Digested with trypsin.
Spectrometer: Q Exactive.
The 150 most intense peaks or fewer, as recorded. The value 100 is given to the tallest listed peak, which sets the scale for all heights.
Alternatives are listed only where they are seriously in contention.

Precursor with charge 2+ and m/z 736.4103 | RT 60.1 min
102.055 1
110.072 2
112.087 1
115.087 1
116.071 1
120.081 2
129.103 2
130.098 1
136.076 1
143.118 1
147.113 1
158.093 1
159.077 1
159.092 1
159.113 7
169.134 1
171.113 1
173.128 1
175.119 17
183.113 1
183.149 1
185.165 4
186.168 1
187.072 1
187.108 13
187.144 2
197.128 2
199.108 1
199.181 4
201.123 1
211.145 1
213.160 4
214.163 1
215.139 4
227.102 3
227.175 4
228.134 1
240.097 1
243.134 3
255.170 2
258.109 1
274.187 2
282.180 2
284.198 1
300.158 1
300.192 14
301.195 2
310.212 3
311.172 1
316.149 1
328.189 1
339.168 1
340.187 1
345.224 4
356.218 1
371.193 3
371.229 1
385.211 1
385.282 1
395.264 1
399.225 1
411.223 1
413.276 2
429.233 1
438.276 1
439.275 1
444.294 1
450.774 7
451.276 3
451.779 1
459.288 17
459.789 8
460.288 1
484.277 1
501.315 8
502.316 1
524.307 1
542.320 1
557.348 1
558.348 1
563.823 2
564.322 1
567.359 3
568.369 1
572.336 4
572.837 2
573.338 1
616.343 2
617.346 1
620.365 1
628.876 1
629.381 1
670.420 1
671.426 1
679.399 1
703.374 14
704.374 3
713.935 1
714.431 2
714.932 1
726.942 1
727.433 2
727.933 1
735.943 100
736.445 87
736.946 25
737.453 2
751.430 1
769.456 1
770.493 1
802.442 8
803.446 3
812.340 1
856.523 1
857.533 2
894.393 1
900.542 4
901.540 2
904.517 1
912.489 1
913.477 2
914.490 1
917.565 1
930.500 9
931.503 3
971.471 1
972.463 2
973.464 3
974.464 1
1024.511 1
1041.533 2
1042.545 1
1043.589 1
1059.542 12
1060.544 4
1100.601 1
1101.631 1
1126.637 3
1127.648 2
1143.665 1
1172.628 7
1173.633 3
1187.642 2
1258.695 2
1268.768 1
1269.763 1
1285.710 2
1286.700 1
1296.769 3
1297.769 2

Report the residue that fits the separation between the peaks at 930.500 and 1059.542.
Gap: 129.042 | Match: glutamate (E) | Residue mass: 129.043

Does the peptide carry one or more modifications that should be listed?
Yes, record deamidation on N9.

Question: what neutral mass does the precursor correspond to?
1470.806 Da = 2 × (m/z − 1.00728).

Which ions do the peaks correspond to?
102.06 → imm. E
112.09 → imm. R-NH3
143.12 → int VA-CO
158.09 → y(1)-NH3+
159.11 → a(2)+
171.11 → int VA
175.12 → y(1)+
185.17 → int VI-CO
186.17 → int VI-CO iso1
187.11 → b(2)+
199.18 → int IL-CO
213.16 → int VI
214.16 → int VI iso1
215.14 → int LE-CO
227.18 → int IL
228.13 → int QV
240.10 → int EQ-H2O
243.13 → int LE
258.11 → int EQ
274.19 → y(2)+
282.18 → b(3)-H2O+
300.19 → b(3)+
301.20 → b(3)+ iso1
345.22 → y(3)+
356.22 → int ILE
371.19 → int LEQ
385.28 → a(4)+
395.26 → b(4)-H2O+
413.28 → b(4)+
444.29 → y(4)+
484.28 → int ILEQ
501.32 → y(5)+
502.32 → y(5)+ iso1
524.31 → b(5)-H2O+
542.32 → b(5)+
616.34 → y(6)+
617.35 → y(6)+ iso1
703.37 → y(7)+
704.37 → y(7)+ iso1
751.43 → b(7)-H2O+
802.44 → y(8)+
803.45 → y(8)+ iso1
912.49 → y(9)-H2O+
913.48 → y(9)-NH3+
930.50 → y(9)+
931.50 → y(9)+ iso1
1041.53 → y(10)-H2O+
1042.55 → y(10)-H2O+ iso1
1059.54 → y(10)+
1060.54 → y(10)+ iso1
1172.63 → y(11)+
1173.63 → y(11)+ iso1
1285.71 → y(12)+

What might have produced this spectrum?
{"SVILEQVSN[Deamidated]GVAVR": "firm"}